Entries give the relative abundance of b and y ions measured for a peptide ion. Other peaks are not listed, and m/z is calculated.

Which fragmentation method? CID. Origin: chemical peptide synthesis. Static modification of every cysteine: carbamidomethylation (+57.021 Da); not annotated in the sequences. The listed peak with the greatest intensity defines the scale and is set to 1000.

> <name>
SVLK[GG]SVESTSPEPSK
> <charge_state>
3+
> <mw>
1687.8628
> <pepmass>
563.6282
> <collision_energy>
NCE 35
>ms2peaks
187.108 -> 110 (b2+)
279.150 -> 40 (y5++)
300.192 -> 70 (b3+)
322.666 -> 40 (y6++)
331.198 -> 120 (y3+)
364.719 -> 30 (b6++)
373.190 -> 30 (y7++)
416.706 -> 50 (y8++)
429.240 -> 70 (b7++)
460.240 -> 20 (y4+)
472.756 -> 60 (b8++)
481.227 -> 30 (y9++)
523.280 -> 80 (b9++)
530.761 -> 50 (y10++)
542.330 -> 150 (b4+)
557.293 -> 370 (y5+)
574.278 -> 30 (y11++)
615.322 -> 20 (b11++)
629.362 -> 50 (b5+)
644.325 -> 220 (y6+)
679.844 -> 80 (b12++)
695.346 -> 230 (y12++)
728.430 -> 70 (b6+)
745.373 -> 90 (y7+)
751.888 -> 1000 (y13++)
771.886 -> 20 (b14++)
801.423 -> 20 (y14++)
832.405 -> 80 (y8+)
857.473 -> 70 (b7+)
944.505 -> 30 (b8+)
961.447 -> 40 (y9+)
1132.584 -> 20 (b10+)

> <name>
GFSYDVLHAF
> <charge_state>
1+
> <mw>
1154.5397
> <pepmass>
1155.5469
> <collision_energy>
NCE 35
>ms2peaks
374.182 -> 50 (y3+)
487.266 -> 40 (y4+)
586.335 -> 30 (y5+)
669.288 -> 10 (b6+)
701.362 -> 20 (y6+)
782.372 -> 50 (b7+)
864.425 -> 20 (y7+)
919.431 -> 470 (b8+)
951.457 -> 30 (y8+)
990.468 -> 1000 (b9+)

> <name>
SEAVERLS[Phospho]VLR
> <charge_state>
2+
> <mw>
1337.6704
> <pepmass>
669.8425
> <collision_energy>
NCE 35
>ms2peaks
217.082 -> 180 (b2+)
288.119 -> 380 (b3+)
336.669 -> 40 (b6++)
387.187 -> 770 (b4+)
393.211 -> 30 (b7++)
412.231 -> 90 (y6++)
476.752 -> 50 (y7++)
516.230 -> 80 (b5+)
526.287 -> 150 (y8++)
554.270 -> 650 (y4+)
561.805 -> 1000 (y9++)
582.787 -> 140 (b10++)
626.326 -> 310 (y10++)
785.415 -> 840 (b7+)
823.455 -> 360 (y6+)
952.414 -> 170 (b8+)
1051.482 -> 90 (b9+)
1122.603 -> 50 (y9+)
1164.566 -> 440 (b10+)

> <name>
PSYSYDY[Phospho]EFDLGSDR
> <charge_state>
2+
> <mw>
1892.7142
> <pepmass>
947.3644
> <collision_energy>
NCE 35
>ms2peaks
348.155 -> 60 (b3+)
377.178 -> 70 (y3+)
434.199 -> 450 (y4+)
435.187 -> 90 (b4+)
469.714 -> 10 (y8++)
547.283 -> 800 (y5+)
591.229 -> 20 (y9++)
598.251 -> 60 (b5+)
648.743 -> 20 (y10++)
662.310 -> 470 (y6+)
713.278 -> 350 (b6+)
773.790 -> 40 (y12++)
809.379 -> 410 (y7+)
855.322 -> 270 (y13++)
898.838 -> 280 (y14++)
938.421 -> 1000 (y8+)
956.307 -> 20 (b7+)
1085.350 -> 160 (b8+)
1181.451 -> 770 (y9+)
1232.418 -> 130 (b9+)
1296.478 -> 760 (y10+)
1347.445 -> 640 (b10+)
1459.541 -> 520 (y11+)
1460.529 -> 380 (b11+)
1517.551 -> 50 (b12+)
1546.573 -> 580 (y12+)
1604.583 -> 30 (b13+)
1709.637 -> 100 (y13+)
1719.610 -> 90 (b14+)
1796.669 -> 50 (y14+)

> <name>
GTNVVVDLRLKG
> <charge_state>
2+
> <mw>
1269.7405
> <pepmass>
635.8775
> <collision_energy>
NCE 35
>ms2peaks
204.134 -> 10 (y2+)
273.119 -> 120 (b3+)
317.218 -> 40 (y3+)
372.188 -> 250 (b4+)
450.287 -> 70 (y8++)
471.256 -> 210 (b5+)
473.319 -> 120 (y4+)
477.772 -> 20 (b9++)
499.821 -> 80 (y9++)
534.314 -> 30 (b10++)
556.843 -> 270 (y10++)
570.325 -> 150 (b6+)
586.404 -> 690 (y5+)
598.362 -> 40 (b11++)
607.367 -> 50 (y11++)
685.352 -> 120 (b7+)
701.430 -> 430 (y6+)
798.436 -> 60 (b8+)
800.499 -> 910 (y7+)
899.567 -> 1000 (y8+)
954.537 -> 150 (b9+)
998.636 -> 80 (y9+)
1067.621 -> 200 (b10+)
1112.679 -> 20 (y10+)

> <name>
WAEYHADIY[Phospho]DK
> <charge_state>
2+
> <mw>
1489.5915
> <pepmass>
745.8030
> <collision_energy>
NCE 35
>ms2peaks
258.124 -> 170 (b2+)
262.140 -> 240 (y2+)
344.148 -> 50 (b5++)
379.666 -> 30 (b6++)
387.166 -> 350 (b3+)
402.662 -> 50 (y6++)
437.180 -> 30 (b7++)
471.192 -> 140 (y7++)
493.722 -> 60 (b8++)
505.169 -> 740 (y3+)
550.230 -> 100 (b4+)
552.724 -> 190 (y8++)
615.237 -> 160 (b9++)
617.245 -> 560 (y9++)
618.253 -> 970 (y4+)
652.763 -> 640 (y10++)
672.750 -> 150 (b10++)
687.289 -> 720 (b5+)
733.280 -> 660 (y5+)
758.326 -> 200 (b6+)
804.318 -> 940 (y6+)
873.353 -> 650 (b7+)
941.376 -> 1000 (y7+)
986.437 -> 620 (b8+)
1104.440 -> 670 (y8+)
1229.466 -> 330 (b9+)
1233.482 -> 160 (y9+)
1304.520 -> 60 (y10+)
1344.493 -> 700 (b10+)

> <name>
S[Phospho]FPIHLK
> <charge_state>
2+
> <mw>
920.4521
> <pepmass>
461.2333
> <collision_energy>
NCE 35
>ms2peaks
304.200 -> 20 (y5++)
377.734 -> 10 (y6++)
412.127 -> 1000 (b3+)
607.393 -> 40 (y5+)

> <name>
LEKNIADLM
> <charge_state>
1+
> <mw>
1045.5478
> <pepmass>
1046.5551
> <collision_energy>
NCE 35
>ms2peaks
371.229 -> 20 (b3+)
485.272 -> 90 (b4+)
598.356 -> 200 (b5+)
669.393 -> 200 (b6+)
676.333 -> 30 (y6+)
784.420 -> 410 (b7+)
804.428 -> 220 (y7+)
897.504 -> 1000 (b8+)
933.471 -> 20 (y8+)

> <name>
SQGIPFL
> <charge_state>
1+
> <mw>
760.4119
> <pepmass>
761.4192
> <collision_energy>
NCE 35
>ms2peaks
273.119 -> 40 (b3+)
279.170 -> 60 (y2+)
376.223 -> 1000 (y3+)
386.203 -> 140 (b4+)
483.256 -> 20 (b5+)
546.329 -> 30 (y5+)
630.325 -> 120 (b6+)

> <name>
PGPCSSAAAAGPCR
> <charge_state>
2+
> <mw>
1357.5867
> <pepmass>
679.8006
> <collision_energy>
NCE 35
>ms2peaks
412.165 -> 90 (b4+)
430.706 -> 10 (y9++)
432.202 -> 100 (y3+)
489.224 -> 350 (y4+)
499.197 -> 50 (b5+)
554.237 -> 30 (y11++)
560.261 -> 290 (y5+)
586.229 -> 50 (b6+)
602.763 -> 1000 (y12++)
631.298 -> 520 (y6+)
657.266 -> 160 (b7+)
702.335 -> 290 (y7+)
728.303 -> 70 (b8+)
773.372 -> 250 (y8+)
799.340 -> 100 (b9+)
860.404 -> 260 (y9+)
870.377 -> 140 (b10+)
927.399 -> 40 (b11+)
947.436 -> 320 (y10+)
1107.467 -> 80 (y11+)
1184.482 -> 30 (b13+)
1204.520 -> 40 (y12+)
1261.541 -> 50 (y13+)

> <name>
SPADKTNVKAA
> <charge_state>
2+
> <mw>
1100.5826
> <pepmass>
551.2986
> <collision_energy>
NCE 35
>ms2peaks
185.092 -> 50 (b2+)
256.129 -> 40 (b3+)
289.187 -> 80 (y3+)
366.224 -> 20 (y7++)
371.156 -> 120 (b4+)
388.255 -> 20 (y4+)
407.209 -> 20 (b8++)
423.738 -> 10 (y8++)
459.256 -> 140 (y9++)
471.256 -> 380 (b9++)
499.251 -> 70 (b5+)
502.298 -> 40 (y5+)
506.775 -> 1000 (b10++)
507.783 -> 500 (y10++)
600.299 -> 20 (b6+)
603.346 -> 60 (y6+)
714.342 -> 50 (b7+)
731.441 -> 100 (y7+)
813.410 -> 410 (b8+)
846.468 -> 90 (y8+)
917.505 -> 60 (y9+)
941.505 -> 60 (b9+)

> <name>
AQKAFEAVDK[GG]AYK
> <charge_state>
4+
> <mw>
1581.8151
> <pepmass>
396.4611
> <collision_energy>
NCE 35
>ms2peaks
147.113 -> 230 (y1+)
191.110 -> 20 (y3++)
200.103 -> 230 (b2+)
246.798 -> 20 (y5+++)
273.655 -> 80 (b5++)
279.820 -> 40 (y6+++)
303.499 -> 70 (y7+++)
310.176 -> 540 (y2+)
312.179 -> 440 (y4++)
328.198 -> 70 (b3+)
338.177 -> 310 (b6++)
346.514 -> 30 (y8+++)
369.693 -> 280 (y5++)
373.695 -> 490 (b7++)
381.213 -> 460 (y3+)
401.544 -> 20 (b10+++)
419.227 -> 420 (y6++)
423.229 -> 250 (b8++)
425.223 -> 230 (b11+++)
454.745 -> 360 (y7++)
461.914 -> 1000 (y11+++)
479.577 -> 250 (b12+++)
480.743 -> 320 (b9++)
504.600 -> 260 (y12+++)
519.267 -> 90 (y8++)
546.303 -> 70 (b5+)
592.801 -> 80 (y9++)
601.812 -> 40 (b10++)
623.351 -> 70 (y4+)
628.320 -> 60 (y10++)
637.330 -> 120 (b11++)
675.346 -> 100 (b6+)
692.367 -> 20 (y11++)
738.378 -> 190 (y5+)
746.383 -> 130 (b7+)
837.446 -> 10 (y6+)
845.452 -> 20 (b8+)

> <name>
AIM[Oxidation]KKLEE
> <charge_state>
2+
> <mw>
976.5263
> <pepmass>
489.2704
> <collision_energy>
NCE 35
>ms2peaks
185.128 -> 150 (b2+)
277.103 -> 50 (y2+)
332.164 -> 50 (b3+)
397.210 -> 1000 (y6++)
415.744 -> 350 (b7++)
453.752 -> 250 (y7++)
518.282 -> 150 (y4+)
646.377 -> 500 (y5+)
701.438 -> 100 (b6+)
793.412 -> 450 (y6+)
830.480 -> 100 (b7+)

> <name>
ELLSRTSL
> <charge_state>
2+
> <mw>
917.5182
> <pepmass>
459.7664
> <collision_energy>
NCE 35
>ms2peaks
132.102 -> 80 (y1+)
219.134 -> 290 (y2+)
243.134 -> 250 (b2+)
320.182 -> 180 (y3+)
338.703 -> 800 (y6++)
356.218 -> 90 (b3+)
394.219 -> 130 (b7++)
395.245 -> 20 (y7++)
443.250 -> 20 (b4+)
476.283 -> 370 (y4+)
563.315 -> 1000 (y5+)
599.351 -> 20 (b5+)
676.399 -> 480 (y6+)
700.399 -> 40 (b6+)
787.431 -> 60 (b7+)